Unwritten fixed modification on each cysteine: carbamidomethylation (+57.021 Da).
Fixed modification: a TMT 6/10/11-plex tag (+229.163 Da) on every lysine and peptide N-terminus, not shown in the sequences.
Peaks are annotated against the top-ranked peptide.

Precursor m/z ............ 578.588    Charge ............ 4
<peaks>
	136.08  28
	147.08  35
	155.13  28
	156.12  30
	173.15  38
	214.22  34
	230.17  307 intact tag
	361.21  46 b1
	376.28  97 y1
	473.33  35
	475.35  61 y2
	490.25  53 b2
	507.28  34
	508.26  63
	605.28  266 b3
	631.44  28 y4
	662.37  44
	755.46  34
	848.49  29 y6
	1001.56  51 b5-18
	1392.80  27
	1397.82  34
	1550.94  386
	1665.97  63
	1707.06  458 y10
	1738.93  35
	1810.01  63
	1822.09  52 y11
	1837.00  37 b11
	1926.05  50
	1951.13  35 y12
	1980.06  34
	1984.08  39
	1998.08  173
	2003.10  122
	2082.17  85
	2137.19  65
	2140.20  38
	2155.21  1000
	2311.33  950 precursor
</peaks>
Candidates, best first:
1. MEN(deam)GKSKGCGVVK - 99%
Elemental formula: C88[13C]16H179N21[15N]4O28S2; Calculated monoisotopic mass: 2310.3211 Da; Bond coverage: 7 of 12; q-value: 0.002; Source protein: Heterogeneous nuclear ribonucleoprotein M (HNRNPM, P52272); Position in protein: 686-698; Protein's organism: Homo sapiens; Neutral mass: 2310.323 Da; Stretches of unproven order: G4-K7, G8-C9, G10-V11

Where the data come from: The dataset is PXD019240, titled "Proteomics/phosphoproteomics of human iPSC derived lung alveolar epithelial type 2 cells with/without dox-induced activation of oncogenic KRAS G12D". The sample comes from Homo sapiens. Sample conditions: strain: iPSC line with NKX2-1 GFP and SFTPC tdTomato reporters; material: iPSC-derived alveolar epithelial type 2 cells; genotype: doxycycline-inducible KRAS G12D in AAVS1; extract: whole proteome; tmt mix: doxycycline vs vehicle. The protein sample was treated with trypsin for digestion. Instrument used: Q Exactive HF-X. Where isotope peaks gave a fragment's charge, it was converted to its singly charged m/z.